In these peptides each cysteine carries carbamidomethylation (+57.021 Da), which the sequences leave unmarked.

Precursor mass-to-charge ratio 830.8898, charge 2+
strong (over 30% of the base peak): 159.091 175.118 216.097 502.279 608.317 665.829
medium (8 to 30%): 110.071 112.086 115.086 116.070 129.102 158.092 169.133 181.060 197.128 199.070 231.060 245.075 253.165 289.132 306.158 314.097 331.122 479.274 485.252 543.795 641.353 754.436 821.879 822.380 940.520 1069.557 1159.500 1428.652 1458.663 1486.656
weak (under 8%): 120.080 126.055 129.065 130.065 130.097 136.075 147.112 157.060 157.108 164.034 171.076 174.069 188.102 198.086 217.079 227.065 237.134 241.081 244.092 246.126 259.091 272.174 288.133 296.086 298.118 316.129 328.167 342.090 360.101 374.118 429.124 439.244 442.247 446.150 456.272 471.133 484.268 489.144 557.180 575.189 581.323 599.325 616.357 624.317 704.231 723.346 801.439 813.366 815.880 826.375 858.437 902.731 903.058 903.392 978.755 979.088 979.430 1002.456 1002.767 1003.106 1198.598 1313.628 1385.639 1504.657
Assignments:
y1	175.118
y4	502.279
y9++	608.317
y10++	665.829
W immonium	159.091
b2	216.097
y6-NH3	754.436
y7-NH3	940.520
y5-NH3	641.353
y7++	479.274
R-NH3 immonium	112.086
internal PV-CO	169.133
internal PV	197.128
y4-NH3	485.252
y2-NH3	289.132
y1-NH3	158.092
y8++	543.795
b9	1159.500
precursor-NH3++	822.380
internal DE	245.075
y11-NH3	1428.652
y8-NH3	1069.557
b12	1486.656
b2-NH3	199.070
precursor-H2O++	821.879
b3-NH3	314.097
b3	331.122
a12	1458.663
y2	306.158
internal DD	231.060
internal DDEE	489.144
internal DDE	360.101
internal DEE	374.118
b2-H2O	198.086
y1-H2O	157.108
internal DE-CO	217.079
b4	446.150
y9-NH3	1198.598
y11++	723.346
internal DE-H2O	227.065
b6	704.231
internal DDE-H2O	342.090
internal EE	259.091
b4-NH3	429.124
y10-NH3	1313.628
internal QD	244.092
internal EE-H2O	241.081
b5-H2O	557.180
internal PVM	328.167
internal WLR	456.272
y4-H2O	484.268
internal EW-H2O	298.118
a2	188.102
b5	575.189
internal EW	316.129
internal EW-CO	288.133
Best candidate: SQDDEEWLRPVMR
Confidence: 99%
Not ruled out: none
Modified residues: none | Molecular formula: C70H109N21O24S | Error: -1.5 ppm | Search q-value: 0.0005 | From protein: SWI/SNF complex subunit SMARCC1 (SMARCC1, Q92922) | Position in protein: 212-224 | Species: Homo sapiens | Measured neutral mass: 1659.765 Da | Order not fixed by the main ion series: S1-Q2, W7-R9, P10-V11

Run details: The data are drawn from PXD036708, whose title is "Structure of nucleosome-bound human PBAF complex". This sample is of Homo sapiens origin. Recorded for this sample: strain: Expi293F; material: purified recombinant PBAF complex bound to acetylated nucleosome; treatment: DSS cross-linking with ADP-BeF3. Peptides were produced with trypsin as the protease. Run on Q Exactive, fragmented with HCD.